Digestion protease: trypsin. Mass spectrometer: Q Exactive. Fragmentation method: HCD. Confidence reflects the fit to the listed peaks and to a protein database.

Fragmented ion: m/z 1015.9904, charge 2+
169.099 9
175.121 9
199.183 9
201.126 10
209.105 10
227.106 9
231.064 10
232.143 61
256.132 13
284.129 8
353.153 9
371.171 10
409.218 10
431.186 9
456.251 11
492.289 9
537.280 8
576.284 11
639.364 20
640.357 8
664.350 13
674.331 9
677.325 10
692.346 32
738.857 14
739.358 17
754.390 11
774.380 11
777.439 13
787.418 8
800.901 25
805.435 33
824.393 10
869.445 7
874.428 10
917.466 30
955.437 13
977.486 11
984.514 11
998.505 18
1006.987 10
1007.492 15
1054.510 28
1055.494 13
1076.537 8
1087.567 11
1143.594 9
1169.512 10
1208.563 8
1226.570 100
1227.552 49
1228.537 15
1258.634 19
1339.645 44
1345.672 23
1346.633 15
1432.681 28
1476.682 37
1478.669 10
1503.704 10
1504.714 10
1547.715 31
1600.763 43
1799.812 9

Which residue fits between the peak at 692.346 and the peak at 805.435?
Difference 113.089, in line with leucine or isoleucine (L/I) (residue mass 113.084).

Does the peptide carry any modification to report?
No modifications to list.

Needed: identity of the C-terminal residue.
Arginine, written R.

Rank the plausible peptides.
GPESIAHIGDVMFTGTADGR (90%)

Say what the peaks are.
1226.57: y12, 232.14: y2, 1339.65: y13, 1476.68: y14, 805.44: b8, 692.35: b7, 1547.72: y15, 1054.51: y10, 739.36: y14²⁺ isotope, 1007.49: parent-NH3²⁺, 738.86: y14²⁺, 664.35: a7, 955.44: y9, 256.13: a3, 777.44: a8, 576.28: y6, 774.38: y15²⁺, 977.49: b10, 1169.51: y11, 1006.99: parent-H2O²⁺, 209.11: AH internal, 677.33: y7, 824.39: y8, 874.43: y17²⁺, 201.13: SI internal, 353.15: b4-H2O, 227.11: PE internal, 674.33: b7-H2O, 175.12: y1, 1799.81: b18, 787.42: b8-H2O, 284.13: b3, 537.28: b6-H2O, 1076.54: b11, 1208.56: y12-H2O

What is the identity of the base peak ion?
The peak at m/z 1226.570 comes from y12, that is, the last 12 residues (GDVMFTGTADGR), charge 1+.